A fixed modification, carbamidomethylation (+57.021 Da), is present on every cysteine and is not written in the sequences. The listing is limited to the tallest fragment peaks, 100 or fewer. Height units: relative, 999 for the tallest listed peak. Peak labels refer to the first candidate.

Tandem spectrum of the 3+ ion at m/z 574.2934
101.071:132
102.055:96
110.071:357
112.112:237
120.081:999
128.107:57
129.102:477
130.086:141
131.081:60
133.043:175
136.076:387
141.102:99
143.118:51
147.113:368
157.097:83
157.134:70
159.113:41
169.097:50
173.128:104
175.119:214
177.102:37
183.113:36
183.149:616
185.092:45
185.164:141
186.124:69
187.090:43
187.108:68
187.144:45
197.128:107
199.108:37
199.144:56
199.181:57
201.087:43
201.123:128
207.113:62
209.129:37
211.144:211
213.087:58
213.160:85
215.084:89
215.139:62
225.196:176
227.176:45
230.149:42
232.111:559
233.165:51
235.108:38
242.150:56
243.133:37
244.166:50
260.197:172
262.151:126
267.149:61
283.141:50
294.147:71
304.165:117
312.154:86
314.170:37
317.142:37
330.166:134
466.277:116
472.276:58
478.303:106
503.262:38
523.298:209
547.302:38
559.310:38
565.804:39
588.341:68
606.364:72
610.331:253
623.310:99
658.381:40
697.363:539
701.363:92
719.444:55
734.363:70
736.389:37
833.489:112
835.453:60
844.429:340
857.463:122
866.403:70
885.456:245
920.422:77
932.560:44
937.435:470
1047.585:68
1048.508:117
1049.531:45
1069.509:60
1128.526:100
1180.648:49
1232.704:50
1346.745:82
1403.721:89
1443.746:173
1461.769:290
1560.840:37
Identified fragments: y1 (147.11) | y2 (260.20) | y4 (478.30) | y5 (606.36) | y6 (719.44) | y7 (833.49) | y8 (932.56) | y9 (1047.59) | y10(2+) (588.34) | y11 (1232.70) | y12 (1346.75) | y13 (1461.77) | y14 (1560.84) | y1-H2O (129.10) | y1-NH3 (130.09) | a1 (133.04) | a2 (232.11) | internal NLQF (503.26) | Imm-Q (101.07) | Imm-F (120.08)
Ranked matches:
#1 CVDNGKDVNLQFAIK (99%)
Modifications: only the fixed ones
Theoretical neutral mass: 1719.8614 Da
Precursor error: -1.8 ppm
Explained intensity: 31%
Bonds covered: 13 of 14
Neutral mass: 1719.858 Da

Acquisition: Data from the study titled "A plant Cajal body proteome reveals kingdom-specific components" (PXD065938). Species sampled: Nicotiana benthamiana. The study isolates plant Cajal bodies from Nicotiana benthamiana leaves by fluorescence-activated nuclei and particle sorting of coilin-GFP-labelled particles and profiles them by label-free proteomics against nuclear input and negative-control samples. TurboID proximity labelling with Cajal body proteins as baits, against free TurboID, complements the isolated proteome. The deposited runs are search-engine peak list partitions, each pooling spectra from all samples of one experiment. Digest: trypsin. Fragments with a clear isotope pattern were recalculated as singly charged ions.